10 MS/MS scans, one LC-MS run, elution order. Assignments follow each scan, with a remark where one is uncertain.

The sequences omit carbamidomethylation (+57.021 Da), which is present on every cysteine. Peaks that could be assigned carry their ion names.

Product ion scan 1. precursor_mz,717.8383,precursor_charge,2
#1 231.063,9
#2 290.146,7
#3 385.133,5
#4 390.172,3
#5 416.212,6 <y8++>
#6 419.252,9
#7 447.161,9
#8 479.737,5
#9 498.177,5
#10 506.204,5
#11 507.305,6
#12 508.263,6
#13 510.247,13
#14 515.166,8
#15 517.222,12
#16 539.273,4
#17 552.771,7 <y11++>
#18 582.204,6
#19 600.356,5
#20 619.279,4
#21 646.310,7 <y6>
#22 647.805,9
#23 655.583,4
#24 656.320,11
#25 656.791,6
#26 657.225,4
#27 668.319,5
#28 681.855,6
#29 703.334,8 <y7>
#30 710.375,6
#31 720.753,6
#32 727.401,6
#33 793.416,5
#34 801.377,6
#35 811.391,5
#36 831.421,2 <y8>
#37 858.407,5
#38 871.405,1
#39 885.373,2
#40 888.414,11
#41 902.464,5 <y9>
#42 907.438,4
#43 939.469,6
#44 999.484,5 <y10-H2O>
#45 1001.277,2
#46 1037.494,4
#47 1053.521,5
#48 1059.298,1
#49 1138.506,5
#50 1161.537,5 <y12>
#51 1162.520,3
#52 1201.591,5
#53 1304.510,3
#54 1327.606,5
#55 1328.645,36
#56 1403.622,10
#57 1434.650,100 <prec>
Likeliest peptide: SWGSDAKGEAEAAR (confidence 65%); something unlisted (confidence 35%)

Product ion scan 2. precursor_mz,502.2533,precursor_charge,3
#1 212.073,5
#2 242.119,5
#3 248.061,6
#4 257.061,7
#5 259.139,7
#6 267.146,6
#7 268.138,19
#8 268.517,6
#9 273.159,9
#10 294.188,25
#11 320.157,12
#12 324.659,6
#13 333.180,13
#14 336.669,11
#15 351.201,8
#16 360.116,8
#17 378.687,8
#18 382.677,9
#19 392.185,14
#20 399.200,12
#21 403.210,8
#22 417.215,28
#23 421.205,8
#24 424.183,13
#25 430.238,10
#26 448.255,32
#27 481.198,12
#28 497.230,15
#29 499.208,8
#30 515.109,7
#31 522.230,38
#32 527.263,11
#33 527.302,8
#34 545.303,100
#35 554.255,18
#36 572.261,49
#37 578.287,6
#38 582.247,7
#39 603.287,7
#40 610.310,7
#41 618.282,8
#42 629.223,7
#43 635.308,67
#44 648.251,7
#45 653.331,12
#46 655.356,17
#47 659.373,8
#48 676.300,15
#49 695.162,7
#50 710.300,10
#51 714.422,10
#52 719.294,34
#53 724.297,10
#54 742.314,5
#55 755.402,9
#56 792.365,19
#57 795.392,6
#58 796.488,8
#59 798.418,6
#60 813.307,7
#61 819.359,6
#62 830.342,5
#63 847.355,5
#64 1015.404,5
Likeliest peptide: none found

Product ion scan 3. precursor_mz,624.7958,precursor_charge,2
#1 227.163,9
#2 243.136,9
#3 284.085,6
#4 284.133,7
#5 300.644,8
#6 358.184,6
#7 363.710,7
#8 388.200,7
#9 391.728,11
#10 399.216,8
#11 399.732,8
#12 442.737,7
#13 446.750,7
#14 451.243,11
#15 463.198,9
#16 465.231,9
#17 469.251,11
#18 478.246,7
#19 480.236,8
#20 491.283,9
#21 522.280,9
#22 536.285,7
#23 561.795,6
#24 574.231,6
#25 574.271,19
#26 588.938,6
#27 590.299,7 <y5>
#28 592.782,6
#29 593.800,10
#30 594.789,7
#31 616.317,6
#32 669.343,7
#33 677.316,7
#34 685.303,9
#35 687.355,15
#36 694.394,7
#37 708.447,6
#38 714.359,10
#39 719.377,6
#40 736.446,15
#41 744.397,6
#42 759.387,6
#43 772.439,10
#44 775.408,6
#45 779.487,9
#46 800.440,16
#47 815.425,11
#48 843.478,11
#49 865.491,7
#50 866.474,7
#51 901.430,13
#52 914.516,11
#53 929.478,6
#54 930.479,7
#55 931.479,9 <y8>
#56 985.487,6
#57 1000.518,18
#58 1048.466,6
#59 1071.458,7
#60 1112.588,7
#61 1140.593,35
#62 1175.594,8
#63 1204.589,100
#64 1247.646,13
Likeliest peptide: MWPMLNDVSR (confidence 45%); something unlisted (confidence 55%)

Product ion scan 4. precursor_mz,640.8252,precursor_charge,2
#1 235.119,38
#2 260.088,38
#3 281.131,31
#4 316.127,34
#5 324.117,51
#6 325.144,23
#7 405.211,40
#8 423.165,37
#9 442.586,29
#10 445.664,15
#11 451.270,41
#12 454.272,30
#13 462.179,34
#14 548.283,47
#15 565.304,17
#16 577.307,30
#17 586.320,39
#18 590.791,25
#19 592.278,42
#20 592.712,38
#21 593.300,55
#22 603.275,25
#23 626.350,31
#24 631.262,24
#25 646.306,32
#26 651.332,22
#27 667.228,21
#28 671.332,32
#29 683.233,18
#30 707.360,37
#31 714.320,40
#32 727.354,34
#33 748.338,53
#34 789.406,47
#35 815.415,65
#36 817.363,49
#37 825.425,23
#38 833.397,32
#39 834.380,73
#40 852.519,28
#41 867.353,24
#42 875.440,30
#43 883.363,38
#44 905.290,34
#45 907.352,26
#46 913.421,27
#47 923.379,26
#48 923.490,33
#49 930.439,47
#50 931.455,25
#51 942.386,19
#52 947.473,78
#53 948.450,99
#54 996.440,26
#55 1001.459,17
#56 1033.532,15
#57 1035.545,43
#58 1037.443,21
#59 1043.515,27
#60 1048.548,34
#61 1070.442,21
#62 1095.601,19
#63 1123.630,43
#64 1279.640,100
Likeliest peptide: no reliable match

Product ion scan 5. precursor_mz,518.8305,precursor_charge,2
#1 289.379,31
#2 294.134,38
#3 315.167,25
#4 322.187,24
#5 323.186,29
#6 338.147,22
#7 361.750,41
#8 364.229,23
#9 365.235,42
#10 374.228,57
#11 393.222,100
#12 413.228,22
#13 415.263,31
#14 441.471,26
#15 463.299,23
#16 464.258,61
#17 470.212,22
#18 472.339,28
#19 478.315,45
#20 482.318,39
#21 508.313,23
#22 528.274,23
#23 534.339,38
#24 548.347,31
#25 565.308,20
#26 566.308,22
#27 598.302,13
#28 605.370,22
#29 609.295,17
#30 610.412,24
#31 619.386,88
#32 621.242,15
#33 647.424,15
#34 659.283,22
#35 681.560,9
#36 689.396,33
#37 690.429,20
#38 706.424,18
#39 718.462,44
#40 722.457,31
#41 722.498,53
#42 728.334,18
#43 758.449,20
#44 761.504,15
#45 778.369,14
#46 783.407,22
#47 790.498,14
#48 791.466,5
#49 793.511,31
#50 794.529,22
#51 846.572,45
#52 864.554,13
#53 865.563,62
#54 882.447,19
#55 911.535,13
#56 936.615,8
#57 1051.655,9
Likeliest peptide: unassigned

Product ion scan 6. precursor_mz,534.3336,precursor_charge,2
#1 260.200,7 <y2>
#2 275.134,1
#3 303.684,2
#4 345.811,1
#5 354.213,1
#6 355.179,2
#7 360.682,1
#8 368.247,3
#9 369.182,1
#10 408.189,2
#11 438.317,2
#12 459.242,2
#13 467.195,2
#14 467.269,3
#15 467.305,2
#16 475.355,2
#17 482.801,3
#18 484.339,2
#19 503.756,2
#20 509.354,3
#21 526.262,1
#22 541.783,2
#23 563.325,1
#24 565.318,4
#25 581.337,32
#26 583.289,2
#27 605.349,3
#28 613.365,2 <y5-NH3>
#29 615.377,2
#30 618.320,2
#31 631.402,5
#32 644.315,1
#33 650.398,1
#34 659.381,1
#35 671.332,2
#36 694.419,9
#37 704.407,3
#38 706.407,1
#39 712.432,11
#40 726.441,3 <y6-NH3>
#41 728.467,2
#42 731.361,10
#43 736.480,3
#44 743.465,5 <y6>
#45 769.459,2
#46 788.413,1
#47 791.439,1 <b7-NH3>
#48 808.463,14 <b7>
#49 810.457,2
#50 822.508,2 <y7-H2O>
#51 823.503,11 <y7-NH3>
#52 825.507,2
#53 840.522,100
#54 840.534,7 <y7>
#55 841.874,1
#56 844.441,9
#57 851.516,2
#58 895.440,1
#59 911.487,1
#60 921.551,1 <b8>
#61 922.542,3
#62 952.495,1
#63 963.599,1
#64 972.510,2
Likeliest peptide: NIPLRVDLK (confidence 70%); something unlisted (confidence 30%)

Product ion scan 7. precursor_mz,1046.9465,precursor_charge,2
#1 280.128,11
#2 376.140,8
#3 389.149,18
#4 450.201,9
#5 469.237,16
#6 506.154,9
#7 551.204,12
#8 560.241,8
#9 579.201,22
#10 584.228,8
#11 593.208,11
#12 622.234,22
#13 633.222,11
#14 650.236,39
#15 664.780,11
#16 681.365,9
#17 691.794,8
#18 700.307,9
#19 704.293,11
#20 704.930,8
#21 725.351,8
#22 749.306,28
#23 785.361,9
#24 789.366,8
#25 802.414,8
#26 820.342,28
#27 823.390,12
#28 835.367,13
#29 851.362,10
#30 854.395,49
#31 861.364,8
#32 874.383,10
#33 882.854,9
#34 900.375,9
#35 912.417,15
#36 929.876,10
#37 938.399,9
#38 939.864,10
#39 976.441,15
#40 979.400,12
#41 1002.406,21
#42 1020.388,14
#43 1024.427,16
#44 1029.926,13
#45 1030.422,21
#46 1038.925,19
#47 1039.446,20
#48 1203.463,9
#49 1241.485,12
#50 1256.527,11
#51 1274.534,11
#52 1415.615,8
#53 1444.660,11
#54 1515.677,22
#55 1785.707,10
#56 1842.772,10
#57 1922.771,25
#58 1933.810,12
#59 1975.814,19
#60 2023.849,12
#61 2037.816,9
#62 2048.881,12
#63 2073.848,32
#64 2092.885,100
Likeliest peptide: unknown

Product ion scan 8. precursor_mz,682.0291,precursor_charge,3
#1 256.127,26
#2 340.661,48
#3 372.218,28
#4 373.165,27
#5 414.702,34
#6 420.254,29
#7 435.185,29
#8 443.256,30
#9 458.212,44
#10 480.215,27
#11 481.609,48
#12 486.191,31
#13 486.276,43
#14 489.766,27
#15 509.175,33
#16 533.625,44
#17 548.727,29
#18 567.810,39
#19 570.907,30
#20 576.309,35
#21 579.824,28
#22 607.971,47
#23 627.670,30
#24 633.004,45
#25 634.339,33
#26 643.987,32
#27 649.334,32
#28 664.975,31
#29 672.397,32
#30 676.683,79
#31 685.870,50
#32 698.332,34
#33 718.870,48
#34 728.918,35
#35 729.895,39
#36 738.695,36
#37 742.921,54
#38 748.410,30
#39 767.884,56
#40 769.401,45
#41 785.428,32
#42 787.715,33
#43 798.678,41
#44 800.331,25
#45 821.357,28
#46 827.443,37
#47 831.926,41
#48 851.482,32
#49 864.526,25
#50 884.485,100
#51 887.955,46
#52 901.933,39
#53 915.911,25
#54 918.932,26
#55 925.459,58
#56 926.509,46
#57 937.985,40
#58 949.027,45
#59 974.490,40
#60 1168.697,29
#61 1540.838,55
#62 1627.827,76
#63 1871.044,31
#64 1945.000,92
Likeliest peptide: unassigned

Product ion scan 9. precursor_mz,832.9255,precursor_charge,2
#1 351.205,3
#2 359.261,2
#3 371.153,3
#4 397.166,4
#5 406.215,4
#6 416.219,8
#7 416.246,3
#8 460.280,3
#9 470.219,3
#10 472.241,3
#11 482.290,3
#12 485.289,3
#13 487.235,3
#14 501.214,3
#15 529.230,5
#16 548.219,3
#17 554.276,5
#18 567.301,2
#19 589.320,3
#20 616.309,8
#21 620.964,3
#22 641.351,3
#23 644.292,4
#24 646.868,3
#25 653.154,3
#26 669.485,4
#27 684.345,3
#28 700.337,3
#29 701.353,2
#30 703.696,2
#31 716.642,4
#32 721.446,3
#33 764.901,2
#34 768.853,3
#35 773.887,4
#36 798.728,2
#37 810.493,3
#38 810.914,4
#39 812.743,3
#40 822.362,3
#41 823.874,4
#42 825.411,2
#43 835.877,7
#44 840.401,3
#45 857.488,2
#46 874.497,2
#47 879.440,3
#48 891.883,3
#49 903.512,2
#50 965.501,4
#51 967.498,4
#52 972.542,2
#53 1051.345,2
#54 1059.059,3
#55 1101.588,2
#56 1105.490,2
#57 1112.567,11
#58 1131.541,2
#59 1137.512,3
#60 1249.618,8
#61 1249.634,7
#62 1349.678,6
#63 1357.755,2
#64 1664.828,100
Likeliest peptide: no peptide assigned

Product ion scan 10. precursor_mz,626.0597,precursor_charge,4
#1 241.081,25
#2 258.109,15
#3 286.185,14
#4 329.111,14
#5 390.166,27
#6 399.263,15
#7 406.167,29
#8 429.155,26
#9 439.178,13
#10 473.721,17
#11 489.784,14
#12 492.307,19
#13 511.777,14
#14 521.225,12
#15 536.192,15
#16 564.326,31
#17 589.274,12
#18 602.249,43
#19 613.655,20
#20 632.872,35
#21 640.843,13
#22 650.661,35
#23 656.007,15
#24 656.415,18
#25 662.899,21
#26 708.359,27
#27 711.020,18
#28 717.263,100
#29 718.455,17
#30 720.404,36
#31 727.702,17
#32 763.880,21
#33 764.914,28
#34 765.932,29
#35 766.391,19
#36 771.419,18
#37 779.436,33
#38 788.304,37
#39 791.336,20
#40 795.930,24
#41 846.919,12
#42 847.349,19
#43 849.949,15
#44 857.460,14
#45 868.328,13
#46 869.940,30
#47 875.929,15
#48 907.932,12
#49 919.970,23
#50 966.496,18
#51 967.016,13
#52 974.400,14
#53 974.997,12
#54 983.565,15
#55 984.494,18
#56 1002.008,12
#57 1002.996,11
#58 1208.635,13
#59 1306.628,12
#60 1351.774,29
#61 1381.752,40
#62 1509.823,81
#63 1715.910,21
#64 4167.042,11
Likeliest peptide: unassigned

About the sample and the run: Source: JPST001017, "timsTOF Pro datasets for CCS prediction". The material is from Escherichia coli. Sample details: run type: fraction series; extract: tryptic digest, SCX StageTip fractionation; fraction: SCX fraction 1. Cleavage enzyme: trypsin. The experiment used timsTOF Pro as its mass spectrometer.